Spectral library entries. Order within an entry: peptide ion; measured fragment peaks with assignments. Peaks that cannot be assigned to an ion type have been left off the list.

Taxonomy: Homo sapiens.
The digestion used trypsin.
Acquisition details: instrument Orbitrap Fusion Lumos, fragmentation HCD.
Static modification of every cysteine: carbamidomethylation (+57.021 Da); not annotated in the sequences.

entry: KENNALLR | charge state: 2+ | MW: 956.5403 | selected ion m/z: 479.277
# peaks
101.107 | 29 a1 / 102.055 | 13 E immonium / 158.092 | 22 y1-NH3 / 175.118 | 176 y1
229.092 | 22 int. NN / 240.134 | 71 b2-H2O / 241.118 | 34 b2-NH3 / 258.144 | 33 b2
271.176 | 42 y2-NH3 / 288.202 | 69 y2 / 299.170 | 13 int. NAL / 300.129 | 52 int. NNA
354.176 | 11 b3-H2O / 355.160 | 18 b3-NH3 / 372.187 | 11 b3 / 384.260 | 16 y3-NH3
401.286 | 75 y3 / 413.213 | 21 int. NNAL / 429.171 | 26 int. ENNA / 469.203 | 18 b4-NH3
470.272 | 15 parent-H2O++ / 470.764 | 124 parent-NH3++ / 472.323 | 119 y4 / 540.240 | 21 b5-NH3
557.266 | 19 b5 / 569.339 | 32 y5-NH3 / 586.366 | 149 y5 / 653.325 | 16 b6-NH3
670.351 | 26 b6 / 683.382 | 73 y6-NH3 / 700.408 | 694 y6 / 783.434 | 12 b7
811.440 | 94 y7-H2O / 812.428 | 92 y7-NH3 / 829.450 | 999 y7
Posterior probability: 99%

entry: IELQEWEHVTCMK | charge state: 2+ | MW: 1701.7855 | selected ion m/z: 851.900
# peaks
147.112 | 304 y1 / 159.091 | 619 W immonium / 215.138 | 809 a2 / 225.123 | 187 b2-H2O
243.133 | 999 b2 / 371.192 | 231 int. ELQ / 438.184 | 268 y3 / 539.231 | 505 y4
638.300 | 355 y5 / 730.837 | 276 y11++ / 775.359 | 637 y6 / 904.399 | 351 y7
1090.485 | 466 y8 / 1219.522 | 671 y9 / 1330.556 | 284 y10-NH3 / 1347.585 | 283 y10
1460.663 | 311 y11
Posterior probability: 99%

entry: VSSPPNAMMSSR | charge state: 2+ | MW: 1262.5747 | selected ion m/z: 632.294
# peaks
157.097 | 110 int. SP-CO / 158.092 | 27 y1-NH3 / 159.112 | 37 a2 / 169.097 | 71 b2-H2O
175.118 | 71 y1 / 185.091 | 49 int. SP / 187.107 | 20 b2 / 212.103 | 58 int. PN
256.129 | 60 b3-H2O / 262.151 | 83 y2 / 283.140 | 35 int. PNA / 309.156 | 28 int. PPN
349.183 | 43 y3 / 380.193 | 22 int. PPNA / 447.202 | 214 y8++ / 480.224 | 62 y4
487.216 | 46 y9-NH3++ / 495.729 | 934 y9++ / 530.238 | 27 y10-H2O++ / 611.265 | 120 y5
682.301 | 136 y6 / 779.321 | 24 y7-NH3 / 796.344 | 262 y7 / 876.370 | 57 y8-NH3
893.397 | 999 y8 / 973.427 | 32 y9-NH3 / 990.450 | 343 y9 / 1077.482 | 137 y10
1164.516 | 109 y11
Posterior probability: 99%

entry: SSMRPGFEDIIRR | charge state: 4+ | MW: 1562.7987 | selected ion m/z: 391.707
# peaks
147.076 | 272 a2 / 155.081 | 120 int. PG / 157.108 | 70 y1-H2O / 175.071 | 107 b2
175.118 | 676 y1 / 222.655 | 60 y3++ / 279.197 | 999 y4++ / 288.148 | 136 int. MR
302.149 | 64 int. PGF / 314.193 | 164 y2-NH3 / 331.219 | 71 y2 / 336.711 | 225 y5++
375.180 | 169 int. SMR / 401.232 | 81 y6++ / 420.238 | 71 y10+++ / 427.277 | 452 y3-NH3
431.191 | 75 int. PGFE / 442.222 | 70 int. MRPG / 444.303 | 114 y3 / 463.918 | 350 y11+++
474.766 | 88 y7++ / 492.929 | 393 y12+++ / 503.276 | 270 y8++ / 540.361 | 163 y4-NH3
543.292 | 112 y9-NH3++ / 546.218 | 195 int. PGFED / 551.803 | 765 y9++ / 557.387 | 76 y4
621.340 | 85 y10-NH3++ / 655.387 | 219 y5-NH3 / 784.430 | 132 y6-NH3 / 988.520 | 125 y8-NH3
Posterior probability: 99%